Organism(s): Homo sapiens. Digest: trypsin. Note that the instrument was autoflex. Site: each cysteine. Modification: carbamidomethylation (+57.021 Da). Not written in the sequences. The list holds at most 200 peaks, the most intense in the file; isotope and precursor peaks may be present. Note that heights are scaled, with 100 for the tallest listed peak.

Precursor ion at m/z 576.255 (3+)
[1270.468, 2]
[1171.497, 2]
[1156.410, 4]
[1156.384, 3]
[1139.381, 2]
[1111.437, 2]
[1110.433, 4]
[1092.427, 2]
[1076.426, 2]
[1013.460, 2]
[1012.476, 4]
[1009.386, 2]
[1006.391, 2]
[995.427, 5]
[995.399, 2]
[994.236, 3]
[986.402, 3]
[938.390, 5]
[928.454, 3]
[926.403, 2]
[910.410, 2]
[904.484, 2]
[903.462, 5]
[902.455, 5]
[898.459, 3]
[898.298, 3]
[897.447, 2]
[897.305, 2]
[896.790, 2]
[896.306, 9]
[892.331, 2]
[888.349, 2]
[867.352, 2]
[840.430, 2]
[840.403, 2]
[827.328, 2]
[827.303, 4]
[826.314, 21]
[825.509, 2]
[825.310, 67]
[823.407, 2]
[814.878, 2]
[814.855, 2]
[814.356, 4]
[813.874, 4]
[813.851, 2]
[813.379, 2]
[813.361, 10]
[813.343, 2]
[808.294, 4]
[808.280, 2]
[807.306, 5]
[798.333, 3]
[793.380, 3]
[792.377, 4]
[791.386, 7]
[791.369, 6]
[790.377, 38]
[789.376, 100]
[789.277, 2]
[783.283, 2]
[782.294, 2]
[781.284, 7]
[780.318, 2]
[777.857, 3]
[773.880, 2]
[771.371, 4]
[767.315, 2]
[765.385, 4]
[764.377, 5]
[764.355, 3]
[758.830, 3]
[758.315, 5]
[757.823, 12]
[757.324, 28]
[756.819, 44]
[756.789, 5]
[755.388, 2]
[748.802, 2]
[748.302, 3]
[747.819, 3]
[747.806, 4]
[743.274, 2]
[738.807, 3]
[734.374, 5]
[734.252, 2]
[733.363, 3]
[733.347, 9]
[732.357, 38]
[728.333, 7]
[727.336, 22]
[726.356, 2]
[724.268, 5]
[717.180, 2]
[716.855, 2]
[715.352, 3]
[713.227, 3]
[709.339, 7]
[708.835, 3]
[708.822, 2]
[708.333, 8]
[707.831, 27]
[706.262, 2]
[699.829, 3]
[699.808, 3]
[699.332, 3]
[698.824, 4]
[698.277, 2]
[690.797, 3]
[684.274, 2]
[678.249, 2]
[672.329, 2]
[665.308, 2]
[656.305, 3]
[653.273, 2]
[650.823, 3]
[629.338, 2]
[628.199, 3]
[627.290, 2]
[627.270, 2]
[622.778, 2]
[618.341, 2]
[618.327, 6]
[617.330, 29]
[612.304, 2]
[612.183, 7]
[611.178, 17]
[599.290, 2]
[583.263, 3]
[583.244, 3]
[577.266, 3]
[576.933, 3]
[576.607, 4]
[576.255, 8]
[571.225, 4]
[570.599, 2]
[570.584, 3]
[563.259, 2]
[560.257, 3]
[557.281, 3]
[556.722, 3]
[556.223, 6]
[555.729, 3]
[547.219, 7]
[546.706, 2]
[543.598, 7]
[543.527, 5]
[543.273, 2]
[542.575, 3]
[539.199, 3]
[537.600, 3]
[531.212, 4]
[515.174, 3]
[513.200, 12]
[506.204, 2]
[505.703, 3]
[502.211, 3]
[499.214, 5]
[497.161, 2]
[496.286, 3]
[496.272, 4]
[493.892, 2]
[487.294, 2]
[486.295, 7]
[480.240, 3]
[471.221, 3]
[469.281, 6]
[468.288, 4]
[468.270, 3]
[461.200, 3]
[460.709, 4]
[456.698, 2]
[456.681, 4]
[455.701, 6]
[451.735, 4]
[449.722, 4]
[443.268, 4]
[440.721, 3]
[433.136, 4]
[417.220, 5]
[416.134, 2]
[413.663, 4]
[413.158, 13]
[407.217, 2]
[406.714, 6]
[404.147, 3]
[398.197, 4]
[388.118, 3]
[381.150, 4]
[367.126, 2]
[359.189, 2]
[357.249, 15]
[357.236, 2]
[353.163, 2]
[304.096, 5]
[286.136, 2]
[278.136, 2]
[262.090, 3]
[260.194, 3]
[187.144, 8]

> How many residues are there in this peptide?
It has 15 residues.

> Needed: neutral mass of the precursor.
The m/z less the proton mass (1.00728), all multiplied by 3, is 1725.743 Da.

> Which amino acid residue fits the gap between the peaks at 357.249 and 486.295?
The distance between the peaks is 129.046, which fits the residue mass of glutamate (E), 129.043.

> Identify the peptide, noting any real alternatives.
1. TLDRS[Phospho]GDLGDMEPLK (0.99)

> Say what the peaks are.
- 187.144: a2+
- 260.194: y2+
- 286.136: internal GDL
- 304.096: internal GDM
- 357.249: y3+
- 404.147: b7-H2O++
- 413.158: b7++
- 413.663: b7++ isotope
- 433.136: internal GDME
- 451.735: y8++
- 468.288: y4-H2O+
- 471.221: internal MEPL
- 486.295: y4+
- 487.294: y4+ isotope
- 542.575: y14+++
- 543.598: p-H3PO4+++
- 547.219: b10-NH3++
- 555.729: b10++
- 570.584: p-NH3+++
- 612.304: b6-H3PO4+
- 617.330: y5+
- 653.273: b5+
- 690.797: y12-NH3++
- 707.831: y13-H3PO4++
- 708.333: y13-H3PO4++ isotope
- 708.835: y13-H3PO4++ 2nd isotope
- 727.336: b7-H3PO4+
- 728.333: b7-H3PO4+ isotope
- 732.357: y6+
- 733.363: y6+ isotope
- 747.819: y13-H2O++
- 756.819: y13++
- 757.324: y13++ isotope
- 757.823: y13++ 2nd isotope
- 764.377: y14-H3PO4++
- 771.371: y7-H2O+
- 789.376: y7+
- 790.377: y7+ isotope
- 791.386: y7+ 2nd isotope
- 807.306: b7-H2O+
- 808.294: b7-NH3+
- 813.361: y14++
- 825.310: b7+
- 826.314: b7+ isotope
- 840.430: b8-H3PO4+
- 897.447: b9-H3PO4+
- 902.455: y8+
- 903.462: y8+ isotope
- 938.390: b8+
- 995.427: b9+
- 1012.476: b10-H3PO4+
- 1092.427: b10-H2O+
- 1110.433: b10+
- 1111.437: b10+ isotope